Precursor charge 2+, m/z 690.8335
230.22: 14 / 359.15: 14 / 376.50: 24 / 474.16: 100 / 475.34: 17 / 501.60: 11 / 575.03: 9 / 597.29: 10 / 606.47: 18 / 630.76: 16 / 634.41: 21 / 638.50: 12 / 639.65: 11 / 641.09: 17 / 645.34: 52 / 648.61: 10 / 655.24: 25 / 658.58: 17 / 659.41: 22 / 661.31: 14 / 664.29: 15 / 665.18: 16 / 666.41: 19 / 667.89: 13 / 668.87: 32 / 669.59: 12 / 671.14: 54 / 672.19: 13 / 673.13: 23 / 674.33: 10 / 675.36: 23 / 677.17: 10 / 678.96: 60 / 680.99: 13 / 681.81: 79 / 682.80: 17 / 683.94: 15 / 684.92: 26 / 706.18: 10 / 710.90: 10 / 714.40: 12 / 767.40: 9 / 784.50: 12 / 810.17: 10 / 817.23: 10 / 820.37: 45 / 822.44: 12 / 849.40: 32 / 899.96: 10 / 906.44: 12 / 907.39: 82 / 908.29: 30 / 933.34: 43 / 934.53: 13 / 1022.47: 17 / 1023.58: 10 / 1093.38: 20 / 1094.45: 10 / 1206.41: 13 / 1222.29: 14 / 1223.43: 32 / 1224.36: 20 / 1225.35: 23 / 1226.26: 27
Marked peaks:
- y6, 907.39
- y7, 1022.47
- b1, 359.15
- b2, 474.16
- b4, 820.37
- b5, 933.34
- b6, 1093.38
- b7, 1206.41
- parent-H2O 2+, 681.81
- b2 isotope, 475.34
- y6 isotope, 908.29
- b5 isotope, 934.53
- y7 isotope, 1023.58
- b6 isotope, 1094.45
Rank 1: (tmt)-EDC(cam)WIC(cam)IR, firm, 99%
Modified residues: a TMT 6/10/11-plex tag on the N-terminus, carbamidomethylation on C3 and carbamidomethylation on C6 | Precursor mass error: -0.3 ppm | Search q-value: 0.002 | Protein's organism: Mus musculus | Residues the ladder does not order: C3-W4

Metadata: The study's record names Homo sapiens and Mus musculus. Recorded for this sample: material: hippocampus; tmt channels: Ubqln2 knockout and wild type littermates mixed; method: TMT10-plex SPS-MS3, Orbitrap Fusion; fraction: 2. Cleavage enzyme: trypsin. The experiment used CID for fragmentation. Fragment m/z values are accurate only to about 0.5.